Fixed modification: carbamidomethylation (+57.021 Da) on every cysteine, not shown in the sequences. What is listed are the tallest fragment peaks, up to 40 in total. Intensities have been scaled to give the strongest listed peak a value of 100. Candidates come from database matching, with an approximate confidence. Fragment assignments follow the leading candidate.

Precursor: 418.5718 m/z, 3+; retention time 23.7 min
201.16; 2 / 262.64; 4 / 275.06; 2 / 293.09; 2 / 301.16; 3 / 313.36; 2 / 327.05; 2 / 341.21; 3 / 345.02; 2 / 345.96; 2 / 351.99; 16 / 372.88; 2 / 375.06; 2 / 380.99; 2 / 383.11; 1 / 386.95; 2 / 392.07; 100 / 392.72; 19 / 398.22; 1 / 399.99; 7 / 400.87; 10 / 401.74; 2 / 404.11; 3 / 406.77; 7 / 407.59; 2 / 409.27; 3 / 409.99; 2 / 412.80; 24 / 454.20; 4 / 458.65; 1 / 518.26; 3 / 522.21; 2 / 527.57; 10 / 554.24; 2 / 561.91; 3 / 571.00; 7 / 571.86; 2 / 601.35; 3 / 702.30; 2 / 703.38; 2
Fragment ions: y3 341.21 | y4 454.20 | y5 601.35 | y5^2 301.16 | y6 702.30 | y9^2 527.57 | y10^2 571.00 | b7^2 400.87 | b7-H2O^2 392.07 | y6^2 or y9^3 351.99 | parent-H2O^3 412.80
What it could be:
#1 LSHTITFIHGK, 0.99
Mods: none
Molecular formula: C58H92N16O15
Calculated monoisotopic mass: 1252.6928 Da
Bonds covered: 6 of 10
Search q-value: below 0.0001
Observed mass: 1252.694 Da
Order not shown by the fragments: H3-I5, H9-K11

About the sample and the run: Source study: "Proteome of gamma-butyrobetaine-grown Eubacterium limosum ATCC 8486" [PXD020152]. Species sampled: Eubacterium limosum. Recorded for this sample: strain: ATCC 8486; genome: CP019962.1; material: cells; treatment: gamma-butyrobetaine as growth substrate; dose: 50 mM; medium: defined anaerobic low salt medium. The protease used was trypsin. Source instrument: Orbitrap Fusion. Fragment tolerance: 0.5 m/z.